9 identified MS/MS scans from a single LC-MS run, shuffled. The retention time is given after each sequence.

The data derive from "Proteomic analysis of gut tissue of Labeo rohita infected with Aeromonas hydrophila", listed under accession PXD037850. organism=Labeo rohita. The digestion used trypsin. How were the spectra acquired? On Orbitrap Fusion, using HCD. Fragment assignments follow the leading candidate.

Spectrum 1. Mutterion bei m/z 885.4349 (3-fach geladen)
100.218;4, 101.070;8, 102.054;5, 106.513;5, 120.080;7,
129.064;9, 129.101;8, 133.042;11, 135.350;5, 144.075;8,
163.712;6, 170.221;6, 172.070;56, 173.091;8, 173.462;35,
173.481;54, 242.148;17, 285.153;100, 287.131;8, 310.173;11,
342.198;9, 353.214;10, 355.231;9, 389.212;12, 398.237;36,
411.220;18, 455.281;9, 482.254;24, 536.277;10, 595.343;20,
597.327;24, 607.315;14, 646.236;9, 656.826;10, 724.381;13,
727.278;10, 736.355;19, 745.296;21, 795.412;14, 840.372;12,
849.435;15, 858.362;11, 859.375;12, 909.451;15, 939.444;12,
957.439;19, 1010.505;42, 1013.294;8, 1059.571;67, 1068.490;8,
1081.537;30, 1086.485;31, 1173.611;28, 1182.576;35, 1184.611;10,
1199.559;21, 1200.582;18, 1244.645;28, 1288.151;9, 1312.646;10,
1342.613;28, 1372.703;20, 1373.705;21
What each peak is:
101.070: a2
102.054: immonium E
129.064: b2
129.101: y1-H2O
133.042: immonium C(cam)
287.131: b4
310.173: y2
342.198: LVE internal
389.212: y7-H2O++
411.220: y3
455.281: LVEI internal
482.254: y4
595.343: y5
646.236: b7
724.381: y6
727.278: b8-H2O
745.296: b8
795.412: y7
840.372: b9-H2O
849.435: y15++
858.362: b9
909.451: y8
939.444: b10-H2O
957.439: b10
1010.505: y9
1068.490: b11-H2O
1081.537: y10
1086.485: b11
1182.576: y11
1199.559: b12
1312.646: b13
1342.613: y12
Assignment: GAGTDEDVLVEILC(cam)TATNAEIATYK
Match confidence: near certain, 99%
RT: 102.7 min

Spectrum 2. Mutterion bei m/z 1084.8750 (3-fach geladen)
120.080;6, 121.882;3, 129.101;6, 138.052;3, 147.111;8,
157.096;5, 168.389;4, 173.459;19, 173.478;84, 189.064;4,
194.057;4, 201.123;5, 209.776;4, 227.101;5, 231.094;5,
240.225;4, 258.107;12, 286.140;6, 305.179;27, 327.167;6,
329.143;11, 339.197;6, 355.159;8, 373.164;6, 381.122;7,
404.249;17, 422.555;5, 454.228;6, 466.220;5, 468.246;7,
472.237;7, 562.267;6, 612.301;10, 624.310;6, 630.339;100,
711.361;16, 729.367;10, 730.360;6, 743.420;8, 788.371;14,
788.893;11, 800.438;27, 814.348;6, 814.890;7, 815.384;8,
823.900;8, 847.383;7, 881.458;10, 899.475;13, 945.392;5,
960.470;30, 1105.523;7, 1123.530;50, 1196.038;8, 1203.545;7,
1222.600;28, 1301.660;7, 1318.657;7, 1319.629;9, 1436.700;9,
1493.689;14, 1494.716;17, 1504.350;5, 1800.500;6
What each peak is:
120.080: immonium F
129.101: y1-H2O
147.111: y1
157.096: VG internal
201.123: a2
227.101: PE internal
258.107: QE internal
286.140: b3
305.179: y3
329.143: AQE internal
355.159: b4-H2O
373.164: b4
404.249: y4
454.228: b5-H2O
472.237: b5
562.267: y10++
612.301: b7-H2O
630.339: y6
711.361: b8-H2O
729.367: b8
743.420: y7
800.438: y8
881.458: b10-H2O
899.475: b10
960.470: y9
1105.523: y10-H2O
1123.530: y10
1222.600: y11
1318.657: b14
1436.700: y13
1493.689: y14
Assignment: VEGSVGTVGISNFAQEALGDVVYC(cam)GLPEVGTK
Match confidence: near certain, 99%
RT: 99.1 min

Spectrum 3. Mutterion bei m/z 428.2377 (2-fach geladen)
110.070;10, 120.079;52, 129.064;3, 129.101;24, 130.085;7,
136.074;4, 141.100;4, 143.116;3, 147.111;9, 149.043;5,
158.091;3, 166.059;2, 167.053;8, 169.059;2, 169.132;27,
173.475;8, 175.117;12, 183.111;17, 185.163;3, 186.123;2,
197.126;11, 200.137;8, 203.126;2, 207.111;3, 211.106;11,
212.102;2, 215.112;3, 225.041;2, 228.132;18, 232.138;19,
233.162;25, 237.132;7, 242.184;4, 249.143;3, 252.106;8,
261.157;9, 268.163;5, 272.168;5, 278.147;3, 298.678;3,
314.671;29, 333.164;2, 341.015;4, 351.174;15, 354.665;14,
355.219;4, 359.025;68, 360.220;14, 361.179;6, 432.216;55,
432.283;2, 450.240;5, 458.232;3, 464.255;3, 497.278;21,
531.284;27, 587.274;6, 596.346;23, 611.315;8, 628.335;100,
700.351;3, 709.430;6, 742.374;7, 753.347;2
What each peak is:
158.091: y1-NH3
175.117: y1
200.137: a2
211.106: b2-NH3
215.112: y2-NH3
228.132: b2
232.138: y2
268.163: PVA internal
314.671: y6++
361.179: y3
432.216: y4
531.284: y5
628.335: y6
742.374: y7
Assignment: INPVAEGR
Match confidence: near certain, 99%
RT: 28.0 min

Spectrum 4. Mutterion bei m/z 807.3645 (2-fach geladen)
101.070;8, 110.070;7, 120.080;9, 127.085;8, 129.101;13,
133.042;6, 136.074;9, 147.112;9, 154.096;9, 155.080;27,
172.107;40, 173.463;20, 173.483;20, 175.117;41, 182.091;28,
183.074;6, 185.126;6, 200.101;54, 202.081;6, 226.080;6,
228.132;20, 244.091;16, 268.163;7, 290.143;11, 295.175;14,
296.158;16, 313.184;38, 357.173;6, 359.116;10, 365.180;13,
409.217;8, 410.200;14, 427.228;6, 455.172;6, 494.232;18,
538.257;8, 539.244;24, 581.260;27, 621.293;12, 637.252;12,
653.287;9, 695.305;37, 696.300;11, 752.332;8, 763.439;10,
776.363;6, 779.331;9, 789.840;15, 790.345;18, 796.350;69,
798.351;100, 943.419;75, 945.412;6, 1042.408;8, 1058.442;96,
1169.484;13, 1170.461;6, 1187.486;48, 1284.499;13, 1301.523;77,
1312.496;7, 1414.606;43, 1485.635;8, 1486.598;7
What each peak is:
101.070: a1
120.080: immonium F
172.107: a2
175.117: y1
182.091: b2-H2O
183.074: b2-NH3
185.126: AL internal
200.101: b2
202.081: NS internal
226.080: NE-H2O internal
228.132: LN internal
244.091: NE internal
290.143: y2
295.175: b3-H2O
296.158: b3-NH3
313.184: b3
357.173: LNE internal
359.116: NED internal
409.217: b4-H2O
410.200: b4-NH3
427.228: b4
494.232: y4
538.257: b5-H2O
539.244: b5-NH3
581.260: y5
653.287: b6-H2O
695.305: y6
779.331: y7-NH3
796.350: y7
798.351: prec-H2O++
943.419: y8
1058.442: y9
1169.484: y10-H2O
1170.461: y10-NH3
1187.486: y10
1284.499: y11-NH3
1301.523: y11
1414.606: y12
1485.635: y13
Assignment: QALNEDFTNSGFDR
Match confidence: near certain, 99%
RT: 60.6 min

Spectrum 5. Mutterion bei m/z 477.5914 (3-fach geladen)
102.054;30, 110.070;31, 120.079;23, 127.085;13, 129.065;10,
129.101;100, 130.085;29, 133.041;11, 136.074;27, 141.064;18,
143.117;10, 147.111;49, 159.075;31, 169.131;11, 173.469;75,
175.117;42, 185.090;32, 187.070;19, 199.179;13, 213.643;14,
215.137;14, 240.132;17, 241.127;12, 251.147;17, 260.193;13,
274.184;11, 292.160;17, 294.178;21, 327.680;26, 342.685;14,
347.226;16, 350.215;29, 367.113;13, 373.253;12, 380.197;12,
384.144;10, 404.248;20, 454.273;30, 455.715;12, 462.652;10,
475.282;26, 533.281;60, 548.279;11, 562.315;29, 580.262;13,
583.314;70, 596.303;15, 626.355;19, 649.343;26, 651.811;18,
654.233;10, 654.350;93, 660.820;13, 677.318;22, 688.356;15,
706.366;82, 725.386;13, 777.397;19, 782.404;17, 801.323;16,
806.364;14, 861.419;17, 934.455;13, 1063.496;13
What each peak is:
102.054: immonium E
129.101: y1-H2O
130.085: y1-NH3
147.111: y1
241.127: b2-NH3
260.193: y2
292.160: b5++
327.680: b6++
347.226: y3
380.197: y9-H2O++
404.248: y4
454.273: b4
475.282: y5
562.315: y6
583.314: b5
626.355: a6
649.343: y7
654.350: b6
688.356: y8-H2O
706.366: y8
725.386: b7
777.397: y9
782.404: b8
Assignment: TRPVEAAGSSAGSIK
Match confidence: near certain, 99%
RT: 25.8 min

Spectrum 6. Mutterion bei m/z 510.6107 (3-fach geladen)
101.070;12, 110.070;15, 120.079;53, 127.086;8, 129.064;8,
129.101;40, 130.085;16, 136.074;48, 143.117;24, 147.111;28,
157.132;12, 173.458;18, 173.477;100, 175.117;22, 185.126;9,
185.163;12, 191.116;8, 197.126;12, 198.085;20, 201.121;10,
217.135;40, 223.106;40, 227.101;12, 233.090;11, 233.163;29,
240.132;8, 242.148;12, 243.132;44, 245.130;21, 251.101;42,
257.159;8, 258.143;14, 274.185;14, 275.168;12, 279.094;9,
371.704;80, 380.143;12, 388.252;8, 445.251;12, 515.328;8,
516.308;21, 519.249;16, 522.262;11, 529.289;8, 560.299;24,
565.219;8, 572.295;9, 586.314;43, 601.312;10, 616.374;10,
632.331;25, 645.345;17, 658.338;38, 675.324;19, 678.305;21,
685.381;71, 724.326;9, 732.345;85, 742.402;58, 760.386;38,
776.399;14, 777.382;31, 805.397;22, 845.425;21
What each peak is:
101.070: immonium Q
129.101: y1-H2O
130.085: y1-NH3
147.111: y1
242.148: AIG internal
257.159: y2-H2O
258.143: y2-NH3
275.168: y2
388.252: y3
529.289: b5
560.299: y5
586.314: b6
675.324: y6
685.381: b7
732.345: y7
845.425: y8
Assignment: KSEAIGVLGDGDLQK
Match confidence: near certain, 99%
RT: 48.2 min

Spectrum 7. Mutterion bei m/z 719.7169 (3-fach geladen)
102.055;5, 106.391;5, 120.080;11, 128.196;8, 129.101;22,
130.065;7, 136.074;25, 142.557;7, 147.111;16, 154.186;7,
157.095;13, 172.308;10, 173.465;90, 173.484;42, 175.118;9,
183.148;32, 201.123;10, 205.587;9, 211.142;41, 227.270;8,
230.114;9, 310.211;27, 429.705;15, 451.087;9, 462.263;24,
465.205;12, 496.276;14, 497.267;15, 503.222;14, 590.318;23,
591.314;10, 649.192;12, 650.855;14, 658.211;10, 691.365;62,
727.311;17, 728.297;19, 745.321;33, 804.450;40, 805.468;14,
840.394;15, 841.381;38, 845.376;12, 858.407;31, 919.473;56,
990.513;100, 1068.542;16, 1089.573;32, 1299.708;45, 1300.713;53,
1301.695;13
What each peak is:
175.118: y1
183.148: IP-CO internal
201.123: SI internal
211.142: IP internal
310.211: PLV internal
462.263: y4
590.318: y5
691.365: y6
727.311: b8-H2O
728.297: b8-NH3
745.321: b8
804.450: y7
840.394: b9-H2O
841.381: b9-NH3
858.407: b9
919.473: y8
990.513: y9
1068.542: b11
1089.573: y10
1299.708: y12
1300.713: y12 iso1
Assignment: QGGLGSMNIPLVADLTQSISR
Match confidence: near certain, 99%
RT: 97.7 min

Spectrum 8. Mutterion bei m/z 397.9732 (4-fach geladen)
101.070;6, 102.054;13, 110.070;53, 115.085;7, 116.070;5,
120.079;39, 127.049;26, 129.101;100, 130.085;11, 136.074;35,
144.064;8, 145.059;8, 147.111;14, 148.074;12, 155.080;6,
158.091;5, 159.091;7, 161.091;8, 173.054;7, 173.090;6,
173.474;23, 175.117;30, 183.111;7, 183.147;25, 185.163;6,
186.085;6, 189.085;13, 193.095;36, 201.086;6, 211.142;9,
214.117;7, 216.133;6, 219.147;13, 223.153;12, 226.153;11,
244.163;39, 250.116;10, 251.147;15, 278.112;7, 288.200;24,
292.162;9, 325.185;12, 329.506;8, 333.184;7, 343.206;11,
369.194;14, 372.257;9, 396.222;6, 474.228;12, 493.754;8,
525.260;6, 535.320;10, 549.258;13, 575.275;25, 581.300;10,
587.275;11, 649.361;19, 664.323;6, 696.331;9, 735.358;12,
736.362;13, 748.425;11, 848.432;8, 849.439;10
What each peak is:
102.054: immonium E
129.101: y1-H2O
130.085: y1-NH3
136.074: immonium Y
147.111: y1
159.091: b3++
161.091: a2
189.085: b2
226.153: y2-H2O
244.163: y2
325.185: y5++
372.257: y3
396.222: b4-H2O
535.320: y4
649.361: y5
748.425: y6
Assignment: TSKPLNAEVNYKPK
Match confidence: near certain, 99%
RT: 29.1 min

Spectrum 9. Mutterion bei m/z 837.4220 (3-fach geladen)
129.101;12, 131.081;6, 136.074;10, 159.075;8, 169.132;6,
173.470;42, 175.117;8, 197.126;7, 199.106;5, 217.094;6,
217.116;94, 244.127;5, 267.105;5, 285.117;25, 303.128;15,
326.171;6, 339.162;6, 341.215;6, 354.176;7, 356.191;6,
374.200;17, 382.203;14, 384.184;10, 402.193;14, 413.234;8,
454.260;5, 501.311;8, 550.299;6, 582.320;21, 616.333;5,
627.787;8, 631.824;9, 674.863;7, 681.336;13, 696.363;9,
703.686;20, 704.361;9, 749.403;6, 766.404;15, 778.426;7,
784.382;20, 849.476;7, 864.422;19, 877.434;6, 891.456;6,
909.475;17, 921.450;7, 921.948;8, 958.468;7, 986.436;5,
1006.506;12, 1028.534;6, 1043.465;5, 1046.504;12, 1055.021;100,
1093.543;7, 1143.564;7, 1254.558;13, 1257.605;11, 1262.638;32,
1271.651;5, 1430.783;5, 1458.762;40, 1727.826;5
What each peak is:
131.081: a2
159.075: b2
175.117: y1
244.127: SGV internal
285.117: b4-H2O
303.128: b4
356.191: NLQ internal
374.200: a5
382.203: PGLN internal
384.184: b5-H2O
402.193: b5
501.311: y4
616.333: y5
864.422: y15++
921.450: y16++
921.948: y16++ iso1
1006.506: y18++
1028.534: y9
1046.504: y19-NH3++
1055.021: y19++
1143.564: y10
1271.651: y11
1727.826: y15
Assignment: SASGVPGLNPTEEKDGNLQDIVNR
Match confidence: near certain, 99%
RT: 64.4 min